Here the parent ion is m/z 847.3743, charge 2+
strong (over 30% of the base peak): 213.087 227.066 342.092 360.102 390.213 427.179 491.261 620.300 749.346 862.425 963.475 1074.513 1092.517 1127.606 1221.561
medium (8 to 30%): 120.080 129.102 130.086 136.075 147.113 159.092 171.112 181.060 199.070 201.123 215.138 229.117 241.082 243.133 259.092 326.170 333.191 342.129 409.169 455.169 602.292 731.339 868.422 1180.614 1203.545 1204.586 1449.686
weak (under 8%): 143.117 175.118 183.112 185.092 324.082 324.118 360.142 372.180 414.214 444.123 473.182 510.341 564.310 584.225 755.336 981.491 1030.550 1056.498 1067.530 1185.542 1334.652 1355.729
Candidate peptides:
1) EDDLEETLEETGWK: 99%
Mods: none
Formula: C72H108N16O31
Intensity explained: 73%
Bonds covered: 12 of 13
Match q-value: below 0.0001
Protein's organism: Mytilus edulis
Residues whose order the peaks leave open: E1-D2
Peak identities: 129.10 (y1-H2O) | 130.09 (y1-NH3) | 147.11 (y1) | 159.09 (Imm-W) | 201.12 (DL-CO internal) | 215.14 (TL internal) | 227.07 (b2-H2O) | 229.12 (DL internal) | 241.08 (EE-H2O internal) | 243.13 (LE internal) | 259.09 (EE internal) | 333.19 (y2) | 342.09 (b3-H2O) | 342.13 (EET-H2O internal) | 360.10 (b3) | 360.14 (EET internal) | 390.21 (y3) | 473.18 (b4) | 491.26 (y4) | 584.23 (b5-H2O) | 602.29 (y5-H2O) | 620.30 (y5) | 731.34 (y6-H2O) | 749.35 (y6) | 862.43 (y7) | 963.48 (y8) | 1074.51 (y9-H2O) | 1092.52 (y9) | 1203.55 (y10-H2O) | 1221.56 (y10) | 1334.65 (y11) | 1449.69 (y12)

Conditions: Biological source: Mytilus edulis. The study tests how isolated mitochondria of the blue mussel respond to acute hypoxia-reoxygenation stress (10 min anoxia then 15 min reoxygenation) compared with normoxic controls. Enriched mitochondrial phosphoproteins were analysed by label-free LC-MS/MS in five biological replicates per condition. Recorded for this sample: material: digestive gland mitochondria; extract: phosphoprotein enrichment; treatment: normoxic control. Proteins were subjected to digestion with trypsin. The measurements were made on Q Exactive.